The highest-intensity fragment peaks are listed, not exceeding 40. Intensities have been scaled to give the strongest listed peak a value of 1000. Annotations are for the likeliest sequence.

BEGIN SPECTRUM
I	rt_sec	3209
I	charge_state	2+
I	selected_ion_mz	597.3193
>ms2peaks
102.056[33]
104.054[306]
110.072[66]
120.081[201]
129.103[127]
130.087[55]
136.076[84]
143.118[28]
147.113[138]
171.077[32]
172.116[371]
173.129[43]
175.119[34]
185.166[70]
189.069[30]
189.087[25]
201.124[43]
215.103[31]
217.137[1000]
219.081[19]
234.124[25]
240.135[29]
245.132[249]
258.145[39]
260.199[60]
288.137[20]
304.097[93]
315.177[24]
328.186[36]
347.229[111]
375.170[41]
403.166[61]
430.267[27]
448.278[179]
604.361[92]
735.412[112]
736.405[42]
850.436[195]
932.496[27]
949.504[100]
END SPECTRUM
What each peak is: 147.113 is y1 +K, 260.199 is y2 +L, 347.229 is y3 +S, 448.278 is y4 +T, 735.412 is y7 +MGV, 850.436 is y8 +D, 949.504 is y9 +V, 245.132 is b2 +ML, 129.103 is y1-H2O, 130.087 is y1-NH3, 430.267 is y4-H2O, 217.137 is a2, 171.077 is internal TS-H2O, 173.129 is internal VT-CO, 189.069 is internal MG, 189.087 is internal TS, 201.124 is internal VT, 215.103 is internal VD, 240.135 is internal GVT-H2O, 258.145 is internal GVT, 288.137 is internal MGV, 304.097 is internal DMG, 328.186 is internal LVD, 403.166 is internal VDMG, 104.054 is imm M
Proposed peptides:
1) MLVDMGVTSLK	0.99
Elemental formula: C51H92N12O16S2
Calculated monoisotopic mass: 1192.6196 Da
Precursor mass error: +3.8 ppm
Explained intensity: 73%
Backbone bonds with an ion: 7 of 10
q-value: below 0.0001
Protein: Periplasmic binding protein domain-containing protein (HMPREF9195_00529, A0AA87NTS4)
Measured neutral mass: 1192.624 Da
Residues whose order the peaks leave open: M1-L2, M5-V7

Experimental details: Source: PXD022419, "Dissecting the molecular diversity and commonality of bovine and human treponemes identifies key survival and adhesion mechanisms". Sample details: material: cell pellet. The protein sample was treated with trypsin for digestion. Instrument for these spectra: Q Exactive.